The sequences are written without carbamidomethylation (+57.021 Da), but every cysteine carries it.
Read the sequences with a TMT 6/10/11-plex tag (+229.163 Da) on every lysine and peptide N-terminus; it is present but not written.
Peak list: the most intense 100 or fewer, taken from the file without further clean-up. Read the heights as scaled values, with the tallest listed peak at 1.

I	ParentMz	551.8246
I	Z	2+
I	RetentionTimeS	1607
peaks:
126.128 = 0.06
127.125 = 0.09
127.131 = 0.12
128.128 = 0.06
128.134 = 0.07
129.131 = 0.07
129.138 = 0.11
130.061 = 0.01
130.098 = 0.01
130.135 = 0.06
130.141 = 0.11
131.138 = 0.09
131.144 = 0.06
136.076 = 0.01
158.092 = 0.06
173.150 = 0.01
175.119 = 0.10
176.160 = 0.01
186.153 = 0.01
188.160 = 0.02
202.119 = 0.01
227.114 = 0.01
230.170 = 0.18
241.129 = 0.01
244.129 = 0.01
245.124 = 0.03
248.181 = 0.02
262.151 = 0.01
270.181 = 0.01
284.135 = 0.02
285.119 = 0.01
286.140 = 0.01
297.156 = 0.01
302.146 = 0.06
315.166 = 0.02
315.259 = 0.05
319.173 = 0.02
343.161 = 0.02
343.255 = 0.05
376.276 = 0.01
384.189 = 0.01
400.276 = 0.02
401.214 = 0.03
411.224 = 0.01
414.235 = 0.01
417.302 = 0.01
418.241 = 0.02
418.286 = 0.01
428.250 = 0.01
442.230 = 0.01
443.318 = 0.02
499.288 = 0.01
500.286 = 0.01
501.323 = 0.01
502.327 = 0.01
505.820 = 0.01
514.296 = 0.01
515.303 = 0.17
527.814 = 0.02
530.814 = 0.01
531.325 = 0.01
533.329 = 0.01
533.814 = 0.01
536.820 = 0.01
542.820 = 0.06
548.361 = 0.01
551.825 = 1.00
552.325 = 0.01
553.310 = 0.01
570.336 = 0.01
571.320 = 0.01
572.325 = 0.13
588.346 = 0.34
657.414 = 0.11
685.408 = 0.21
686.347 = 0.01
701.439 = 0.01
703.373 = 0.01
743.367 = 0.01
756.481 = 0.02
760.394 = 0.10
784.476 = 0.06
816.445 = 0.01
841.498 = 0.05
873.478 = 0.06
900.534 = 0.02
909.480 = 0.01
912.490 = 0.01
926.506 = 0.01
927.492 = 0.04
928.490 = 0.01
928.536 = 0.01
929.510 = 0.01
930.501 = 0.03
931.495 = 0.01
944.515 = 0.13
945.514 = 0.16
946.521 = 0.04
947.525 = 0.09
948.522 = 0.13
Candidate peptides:
* LGDGLVGSR | very strong, 99%
Chemical formula: C44[13C]4H84N13[15N]O15; Monoisotopic mass: 1101.6345 Da; Bond coverage: 8 of 8; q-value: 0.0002; Protein: Inter alpha-trypsin inhibitor, heavy chain 4 (Itih4, F7EYF5); Taxon: Rattus norvegicus
Fragment matches:
126.128 reporter ion
127.125 reporter ion
127.131 reporter ion
128.128 reporter ion
128.134 reporter ion
129.131 reporter ion
129.138 reporter ion
130.135 reporter ion
130.141 reporter ion
131.138 reporter ion
131.144 reporter ion
158.092 y1-NH3
175.119 y1
230.170 cleaved tag
244.129 int VGS
245.124 y2-NH3
262.151 y2
270.181 int GLV
286.140 int DGL
302.146 y3-NH3
315.259 a1
319.173 y3
343.161 int GDGL
343.255 b1
400.276 b2
401.214 y4-NH3
418.241 y4
514.296 y5-NH3
515.303 b3
531.325 y5
542.820 parent-H2O++
551.825 parent++
552.325 parent++ iso1
570.336 y6-H2O
571.320 y6-NH3
572.325 b4
588.346 y6
657.414 a5
685.408 b5
686.347 y7-NH3
703.373 y7
743.367 y8-NH3
756.481 a6
760.394 y8
784.476 b6
841.498 b7
900.534 a8
928.536 b8

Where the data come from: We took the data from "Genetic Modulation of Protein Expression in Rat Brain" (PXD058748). organism=Rattus norvegicus. The sample: material: whole brain. Digestion: trypsin. Measured on Orbitrap Fusion (HCD).